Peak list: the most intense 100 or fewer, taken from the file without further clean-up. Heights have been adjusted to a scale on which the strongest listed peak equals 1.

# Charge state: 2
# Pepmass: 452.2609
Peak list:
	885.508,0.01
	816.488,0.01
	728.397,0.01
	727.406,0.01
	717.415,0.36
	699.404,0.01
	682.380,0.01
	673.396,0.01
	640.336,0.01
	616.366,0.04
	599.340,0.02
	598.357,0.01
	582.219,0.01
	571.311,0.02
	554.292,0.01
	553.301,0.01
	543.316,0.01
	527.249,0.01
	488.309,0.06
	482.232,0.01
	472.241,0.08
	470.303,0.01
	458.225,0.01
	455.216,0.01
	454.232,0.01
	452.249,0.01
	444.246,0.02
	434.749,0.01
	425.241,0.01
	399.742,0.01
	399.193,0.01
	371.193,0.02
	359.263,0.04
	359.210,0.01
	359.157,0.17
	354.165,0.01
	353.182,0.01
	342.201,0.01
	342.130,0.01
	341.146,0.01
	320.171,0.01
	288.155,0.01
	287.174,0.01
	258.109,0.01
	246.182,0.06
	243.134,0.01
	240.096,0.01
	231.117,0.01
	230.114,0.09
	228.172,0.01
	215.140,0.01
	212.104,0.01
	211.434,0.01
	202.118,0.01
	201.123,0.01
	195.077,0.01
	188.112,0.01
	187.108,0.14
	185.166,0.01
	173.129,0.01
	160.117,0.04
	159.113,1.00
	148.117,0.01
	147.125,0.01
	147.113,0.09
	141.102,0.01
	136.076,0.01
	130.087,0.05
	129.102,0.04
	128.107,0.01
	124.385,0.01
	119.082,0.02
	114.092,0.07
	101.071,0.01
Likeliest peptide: SVTQEIVK
Posterior probability: 0.99
Elemental formula: C39H70N10O14; Precursor mass error: -0.1 ppm; Protein match: Malate dehydrogenase (mdh, P49814); Organism: Bacillus subtilis; Residues whose order the peaks leave open: none
Labelled peaks: Q immonium 101.071, y(1)-H2O 129.102, y(1)-NH3 130.087, y(1) 147.113, y(1) 13C 148.117, a(2) 159.113, a(2) 13C 160.117, int VT-CO 173.129, b(2) 187.108, b(2) 13C 188.112, int VT 201.123, int TQ-CO 202.118, int TQ-H2O 212.104, int EI-CO 215.140, y(2)-H2O 228.172, int TQ 230.114, int TQ 13C 231.117, int QE-H2O 240.096, int EI 243.134, y(2) 246.182, int QE 258.109, b(3) 288.155, int TQE-H2O 341.146, int EIV 342.201, int QEI-H2O 353.182, int TQE 359.157, y(6) 2+ 359.210, y(3) 359.263, int QEI 371.193, y(7)-H2O 2+ 399.742, int VTQE 458.225, y(4)-H2O 470.303, int TQEI 472.241, y(4) 488.309, b(5)-H2O 527.249, y(5)-H2O 598.357, y(5)-NH3 599.340, y(5) 616.366, b(6)-H2O 640.336, y(6)-H2O 699.404, y(6) 717.415, y(7) 816.488

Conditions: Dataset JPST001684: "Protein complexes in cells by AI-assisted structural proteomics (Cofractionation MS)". Biological source: Bacillus subtilis subsp. subtilis str. 168. Sample conditions: strain: 168. The protease here was trypsin. Measurements were performed with Q Exactive as the instrument.